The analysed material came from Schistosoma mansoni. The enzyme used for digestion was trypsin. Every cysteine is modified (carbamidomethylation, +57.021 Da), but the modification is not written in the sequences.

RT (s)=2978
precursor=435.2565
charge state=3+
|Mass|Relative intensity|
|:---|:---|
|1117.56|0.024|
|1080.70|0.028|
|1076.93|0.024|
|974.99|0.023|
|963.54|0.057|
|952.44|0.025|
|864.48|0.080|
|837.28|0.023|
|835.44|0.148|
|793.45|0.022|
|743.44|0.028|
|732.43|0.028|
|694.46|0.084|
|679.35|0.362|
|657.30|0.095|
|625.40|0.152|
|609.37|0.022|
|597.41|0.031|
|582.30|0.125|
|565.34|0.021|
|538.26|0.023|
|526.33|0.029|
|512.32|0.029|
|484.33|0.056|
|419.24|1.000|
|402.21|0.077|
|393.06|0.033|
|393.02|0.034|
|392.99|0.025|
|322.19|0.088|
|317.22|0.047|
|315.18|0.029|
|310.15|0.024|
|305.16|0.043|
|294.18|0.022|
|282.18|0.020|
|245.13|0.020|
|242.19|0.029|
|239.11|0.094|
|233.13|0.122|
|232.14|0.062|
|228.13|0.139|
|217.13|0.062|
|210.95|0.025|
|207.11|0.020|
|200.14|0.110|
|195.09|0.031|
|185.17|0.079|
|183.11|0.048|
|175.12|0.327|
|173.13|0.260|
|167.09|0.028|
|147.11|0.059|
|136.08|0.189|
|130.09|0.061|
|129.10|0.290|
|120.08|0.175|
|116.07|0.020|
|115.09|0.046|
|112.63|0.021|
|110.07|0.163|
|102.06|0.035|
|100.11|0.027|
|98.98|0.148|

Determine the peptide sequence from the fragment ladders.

The uncharged mass of the precursor at m/z 435.2565 (3+) is 1302.748 Da.

Beginning at water plus a proton (19.018), read the y ions from the C-terminus:
y1 175.12: +156.10 = R
y2 322.19: +147.07 = F
y3 419.24: +97.05 = P
y4 582.30: +163.06 = Y
y5 679.35: +97.05 = P
y ion 835.44: +156.09 = possibly R, or G + V (order not shown)
y ion 963.54: +128.10 = K
Beyond the last y ion, up to the whole peptide (MH+): 340.21 = a gap, not read here

b ladder from the N-terminus, baseline proton = 1.007:
b2 228.13: +227.12 = possibly A + R, or L/I + N, or Q + V (order not shown)
b ion 526.33: +298.20 = a gap, not read here
b ion 625.40: +99.07 = V

From b 228.13, y 963.54 and the neutral mass: 113.09 = L/I
From b 526.33, y 835.44 and the neutral mass: 57.01 = G

Reading, N- to C-terminus: <227.12>LKGVPYPFR (unresolved stretches are given as masses). L is written for L/I.

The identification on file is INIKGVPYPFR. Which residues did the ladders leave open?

227.12: IN, 227.127 by calculation
Total: 1302.745 Da calculated, 1302.748 Da from the precursor.

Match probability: 0.99
Fragment annotation:
m/z 120.08: Imm-F
m/z 136.08: Imm-Y
m/z 175.12: y1
m/z 200.14: a2
m/z 217.13: int(PF-CO)
m/z 228.13: b2
m/z 242.19: int(IK)
m/z 245.13: int(PF)
m/z 305.16: y2-NH3
m/z 322.19: y2
m/z 402.21: y3-NH3
m/z 419.24: y3
m/z 526.33: b5
m/z 582.30: y4
m/z 597.41: a6
m/z 625.40: b6
m/z 679.35: y5
m/z 835.44: y7
m/z 963.54: y8